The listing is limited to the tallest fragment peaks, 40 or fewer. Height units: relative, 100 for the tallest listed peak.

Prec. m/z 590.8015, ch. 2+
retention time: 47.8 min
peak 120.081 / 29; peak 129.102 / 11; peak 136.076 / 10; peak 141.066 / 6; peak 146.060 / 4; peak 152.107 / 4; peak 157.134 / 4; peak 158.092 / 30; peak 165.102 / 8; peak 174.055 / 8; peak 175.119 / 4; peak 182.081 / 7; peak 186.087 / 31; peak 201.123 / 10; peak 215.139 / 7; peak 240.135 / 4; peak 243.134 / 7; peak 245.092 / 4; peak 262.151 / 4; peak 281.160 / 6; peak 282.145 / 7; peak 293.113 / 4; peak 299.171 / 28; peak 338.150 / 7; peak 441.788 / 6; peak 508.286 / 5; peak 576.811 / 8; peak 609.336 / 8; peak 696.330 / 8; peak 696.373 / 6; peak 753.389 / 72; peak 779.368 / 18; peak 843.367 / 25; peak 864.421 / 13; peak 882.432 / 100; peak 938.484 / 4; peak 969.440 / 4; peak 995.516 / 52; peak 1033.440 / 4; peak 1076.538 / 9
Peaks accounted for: y1 (175.119) | y2 (262.151) | y4 (508.286) | y5 (609.336) | y6 (696.373) | y7 (753.389) | y8 (882.432) | y9 (995.516) | b2 (186.087) | b3 (299.171) | y8-H2O (864.421) | b3-H2O (281.160) | b3-NH3 (282.145) | a2 (158.092) | LE-CO internal (215.139) | LE internal (243.134) | imm F (120.081)
Likeliest peptide: NALEGSTFVSR (firm)
Modified residues: none | Theoretical neutral mass: 1179.5884 Da | Precursor error: +0.0 ppm | Intensity explained: 70% | Cleavages seen: 8 of 10 | Protein match: Zinc finger protein 7 (ZNF7, P17097) | Protein positions: 614-624 | Protein's organism: Homo sapiens | Residues the ladder does not order: N1-A2, F8-V9

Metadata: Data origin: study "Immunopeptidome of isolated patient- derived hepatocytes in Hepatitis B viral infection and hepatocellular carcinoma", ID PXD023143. Origin (species): Homo sapiens. The analysis was done without digesting the sample with a protease. Instrument and fragmentation method: Orbitrap Fusion Lumos, HCD.